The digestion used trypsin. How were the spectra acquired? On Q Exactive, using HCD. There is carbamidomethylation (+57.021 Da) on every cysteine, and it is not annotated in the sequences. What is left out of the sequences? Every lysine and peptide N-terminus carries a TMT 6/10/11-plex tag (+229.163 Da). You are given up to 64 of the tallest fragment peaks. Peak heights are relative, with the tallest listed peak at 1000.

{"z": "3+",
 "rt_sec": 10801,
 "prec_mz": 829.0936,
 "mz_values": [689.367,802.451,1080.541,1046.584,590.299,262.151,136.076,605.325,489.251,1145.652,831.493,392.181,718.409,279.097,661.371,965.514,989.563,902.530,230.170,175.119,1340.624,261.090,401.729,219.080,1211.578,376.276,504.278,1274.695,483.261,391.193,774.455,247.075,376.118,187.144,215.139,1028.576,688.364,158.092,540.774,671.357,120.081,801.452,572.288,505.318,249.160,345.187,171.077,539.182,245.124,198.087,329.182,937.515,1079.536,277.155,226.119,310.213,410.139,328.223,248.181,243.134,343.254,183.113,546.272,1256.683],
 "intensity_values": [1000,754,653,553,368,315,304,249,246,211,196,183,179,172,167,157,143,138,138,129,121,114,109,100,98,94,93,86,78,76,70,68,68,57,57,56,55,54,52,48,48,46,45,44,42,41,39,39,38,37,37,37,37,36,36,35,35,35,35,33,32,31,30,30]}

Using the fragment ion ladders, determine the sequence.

Precursor record: m/z 829.0936 | charge 3+ | neutral mass 2484.259 Da.

Beginning at water plus a proton (19.018), read the y ions from the C-terminus:
y1 175.119: +156.101 = R
y2 262.151: +87.032 = S
y3 391.193: +129.042 = E
y4 504.278: +113.085 = L/I
y5 605.325: +101.047 = T
y6 718.409: +113.084 = L/I
y7 831.493: +113.084 = L/I
y8 902.530: +71.037 = A
y9 989.563: +87.033 = S
y10 1046.584: +57.021 = G
y11 1145.652: +99.068 = V
y12 1274.695: +129.043 = E
Step from the final y ion to the whole peptide (MH+): 1210.57 = an unread stretch

The b ladder begins at 1.007 (a proton) and is read from the N-terminus:
b? 489.251: +488.244 = a gap, perhaps C(+57.02) + V, or M + Q, after taking off the terminal +229.16
b? 590.299: +101.048 = T
b? 689.367: +99.068 = V
b? 802.451: +113.084 = L/I
b? 965.514: +163.063 = Y
b? 1080.541: +115.027 = D
b? 1211.578: +131.037 = M
b? 1340.624: +129.046 = E

What the steps support is {488.244}TVLYDMEVGSALLTLESR; they leave the rest open. L is written for L/I.

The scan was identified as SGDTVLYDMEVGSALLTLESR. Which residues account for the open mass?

488.244: [TMT6plex]-SGD, 488.243 by calculation
Total: 2484.262 Da calculated, 2484.259 Da from the precursor.

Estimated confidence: almost certain
What each peak is: imm(Y) (136.076), y1-NH3 (158.092), y1 (175.119), internal LT-CO (187.144), internal LT (215.139), internal DM-CO (219.080), cleaved tag (230.170), internal LE (243.134), y2-NH3 (245.124), internal DM (247.075), internal LY-CO (249.160), internal ME (261.090), y2 (262.151), internal LY (277.155), internal YD (279.097), internal LLT-H2O (310.213), internal LLT (328.223), internal GSAL (329.182), internal DME (376.118), y3 (391.193), internal LYD (392.181), internal YDM (410.139), b3 (489.251), y4 (504.278), internal YDME (539.182), b4-H2O (572.288), b4 (590.299), y5 (605.325), a5 (661.371), b5-H2O (671.357), b5 (689.367), y6 (718.409), a6 (774.455), b6 (802.451), y7 (831.493), y8 (902.530), a7 (937.515), b7 (965.514), y9 (989.563), y10-H2O (1028.576), y10 (1046.584), b8 (1080.541), y11 (1145.652), b9 (1211.578), y12-H2O (1256.683), y12 (1274.695), b10 (1340.624)